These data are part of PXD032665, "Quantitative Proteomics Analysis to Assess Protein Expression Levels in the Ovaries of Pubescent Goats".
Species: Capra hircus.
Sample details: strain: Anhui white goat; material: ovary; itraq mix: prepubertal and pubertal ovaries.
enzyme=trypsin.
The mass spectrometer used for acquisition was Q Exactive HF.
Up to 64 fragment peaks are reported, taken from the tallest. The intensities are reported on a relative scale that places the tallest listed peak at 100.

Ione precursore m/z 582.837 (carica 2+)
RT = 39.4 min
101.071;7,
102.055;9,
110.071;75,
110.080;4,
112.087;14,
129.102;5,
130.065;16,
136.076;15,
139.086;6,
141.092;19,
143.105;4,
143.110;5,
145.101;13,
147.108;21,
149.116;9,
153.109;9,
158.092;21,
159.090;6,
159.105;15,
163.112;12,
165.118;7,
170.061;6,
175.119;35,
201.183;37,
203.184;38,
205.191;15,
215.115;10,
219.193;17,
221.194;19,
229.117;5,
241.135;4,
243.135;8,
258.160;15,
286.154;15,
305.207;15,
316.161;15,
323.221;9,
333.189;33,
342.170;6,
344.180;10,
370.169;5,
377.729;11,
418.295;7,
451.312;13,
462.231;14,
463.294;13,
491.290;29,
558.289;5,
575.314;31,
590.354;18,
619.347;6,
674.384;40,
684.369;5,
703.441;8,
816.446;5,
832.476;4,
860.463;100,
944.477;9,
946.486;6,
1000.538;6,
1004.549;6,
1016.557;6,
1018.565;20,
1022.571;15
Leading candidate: (itraq8)-WVLETGR
Reliability: 0.95
Chemical formula: C46[13C]7H85N14[15N]O14
Monoisotopic mass: 1163.6606 Da
Bond coverage: 5 of 6
From protein: Nucleoporin 210 (NUP210, A0A452F5D7)
Location: 360-366
Species: Capra hircus
Fragment assignments: 102.06 = Imm-E, 112.09 = Imm-R-NH3, 158.09 = y1-NH3, 159.09 = Imm-W, 175.12 = y1, 215.12 = y2-NH3, 316.16 = y3-NH3, 333.19 = y3, 344.18 = int LET, 462.23 = y4, 463.29 = a1, 491.29 = b1, 558.29 = y5-NH3, 575.31 = y5, 590.35 = b2, 674.38 = y6, 703.44 = b3, 832.48 = b4